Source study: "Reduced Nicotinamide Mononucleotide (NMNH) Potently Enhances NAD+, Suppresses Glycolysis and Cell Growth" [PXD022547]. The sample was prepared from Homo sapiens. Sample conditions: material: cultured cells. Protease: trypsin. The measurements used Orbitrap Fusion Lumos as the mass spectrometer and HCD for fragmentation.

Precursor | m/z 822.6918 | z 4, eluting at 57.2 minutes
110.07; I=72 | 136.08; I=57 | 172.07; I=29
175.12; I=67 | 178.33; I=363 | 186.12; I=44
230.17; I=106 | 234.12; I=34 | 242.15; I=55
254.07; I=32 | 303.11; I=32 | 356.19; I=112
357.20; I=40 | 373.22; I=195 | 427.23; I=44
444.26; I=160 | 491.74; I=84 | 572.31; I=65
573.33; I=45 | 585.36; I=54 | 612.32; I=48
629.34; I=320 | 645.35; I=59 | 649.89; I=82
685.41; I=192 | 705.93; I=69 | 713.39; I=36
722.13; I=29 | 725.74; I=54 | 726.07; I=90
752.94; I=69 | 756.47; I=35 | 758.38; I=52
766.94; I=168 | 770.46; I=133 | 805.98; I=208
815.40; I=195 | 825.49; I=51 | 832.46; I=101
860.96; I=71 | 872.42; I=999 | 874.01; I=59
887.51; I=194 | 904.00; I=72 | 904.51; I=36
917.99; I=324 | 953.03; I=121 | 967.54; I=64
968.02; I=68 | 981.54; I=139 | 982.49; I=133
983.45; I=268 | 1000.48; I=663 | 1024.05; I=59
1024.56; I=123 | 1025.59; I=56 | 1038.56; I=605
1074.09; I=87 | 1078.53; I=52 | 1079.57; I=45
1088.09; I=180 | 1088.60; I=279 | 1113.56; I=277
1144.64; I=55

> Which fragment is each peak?
  175.12 y1
  373.22 y3
  444.26 y4
  572.31 y5
  629.34 y6
  758.38 y7
  815.40 y8
  872.42 y9
  1000.48 y10
  1113.56 y11
  242.15 b3
  705.93 b9(2+)
  770.46 b10(2+)
  805.98 b11(2+)
  887.51 b12(2+)
  953.03 b13(2+)
  981.54 b14(2+)
  1038.56 b15(2+)
  1088.09 b16(2+)
  725.74 b16(3+)
  1144.64 b17(2+)
  356.19 y3-17
  427.23 y4-17
  983.45 y10-17
  491.74 y10-18(2+)
  172.07 internal GN
  303.11 internal MGN
  136.08 imm Y
  230.17 tag ion
  1088.60 b16(2+)+i

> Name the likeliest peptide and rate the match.
1. AGIPK(tmt)EEVK(tmt)EAYMGNVLQGGEGQAPTR, probability 0.99

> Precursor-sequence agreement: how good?
With a calculated m/z of 822.6919, the error comes to -0.1 ppm.

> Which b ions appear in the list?
b3, b9, b10, b11, b12, b13, b14, b15, b16 and b17.

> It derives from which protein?
Acetyl-CoA acetyltransferase, mitochondrial (ACAT1, P24752), residues 79 to 105.